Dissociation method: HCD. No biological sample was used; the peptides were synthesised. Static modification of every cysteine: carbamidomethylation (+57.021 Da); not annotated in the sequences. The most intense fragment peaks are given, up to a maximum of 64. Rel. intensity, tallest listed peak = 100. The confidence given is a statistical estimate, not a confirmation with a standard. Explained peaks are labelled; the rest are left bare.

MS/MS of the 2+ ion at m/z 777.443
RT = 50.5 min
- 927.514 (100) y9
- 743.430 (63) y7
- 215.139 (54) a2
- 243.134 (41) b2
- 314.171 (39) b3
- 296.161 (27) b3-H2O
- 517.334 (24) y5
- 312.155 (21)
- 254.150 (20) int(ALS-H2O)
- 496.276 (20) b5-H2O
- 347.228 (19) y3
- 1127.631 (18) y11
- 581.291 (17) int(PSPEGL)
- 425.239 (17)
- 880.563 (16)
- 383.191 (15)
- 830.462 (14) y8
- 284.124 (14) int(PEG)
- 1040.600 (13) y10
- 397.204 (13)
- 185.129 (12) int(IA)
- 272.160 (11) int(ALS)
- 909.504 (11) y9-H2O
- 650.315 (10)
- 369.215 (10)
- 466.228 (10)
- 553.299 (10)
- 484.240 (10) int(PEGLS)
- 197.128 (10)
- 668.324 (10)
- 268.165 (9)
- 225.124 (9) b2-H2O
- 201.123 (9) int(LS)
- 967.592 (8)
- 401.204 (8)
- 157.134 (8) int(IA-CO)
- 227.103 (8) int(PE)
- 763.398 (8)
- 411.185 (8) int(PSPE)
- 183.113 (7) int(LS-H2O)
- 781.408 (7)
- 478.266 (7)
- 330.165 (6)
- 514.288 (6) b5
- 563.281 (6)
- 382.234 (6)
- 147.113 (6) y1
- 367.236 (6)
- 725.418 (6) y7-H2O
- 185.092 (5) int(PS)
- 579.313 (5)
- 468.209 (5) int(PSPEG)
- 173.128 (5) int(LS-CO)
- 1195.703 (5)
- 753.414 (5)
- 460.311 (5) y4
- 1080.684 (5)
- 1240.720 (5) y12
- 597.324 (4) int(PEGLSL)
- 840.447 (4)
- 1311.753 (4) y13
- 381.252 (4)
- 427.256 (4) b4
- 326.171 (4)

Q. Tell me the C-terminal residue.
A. Lysine, written K.

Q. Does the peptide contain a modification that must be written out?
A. No modifications to list.

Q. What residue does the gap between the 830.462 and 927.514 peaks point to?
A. Gap of 97.052 observed, consistent with residue mass 97.053 for proline (P).

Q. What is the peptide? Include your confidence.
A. EIALSLPSPEGLSLK (99%)

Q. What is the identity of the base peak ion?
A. The annotation at m/z 927.514 is y9, which stands for the last 9 residues (PSPEGLSLK), charge 1+.

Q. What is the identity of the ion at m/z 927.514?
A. m/z 927.514 is assigned as y9, that is, the last 9 residues (PSPEGLSLK), charge 1+.

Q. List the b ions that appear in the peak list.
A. b2, b3, b4 and b5.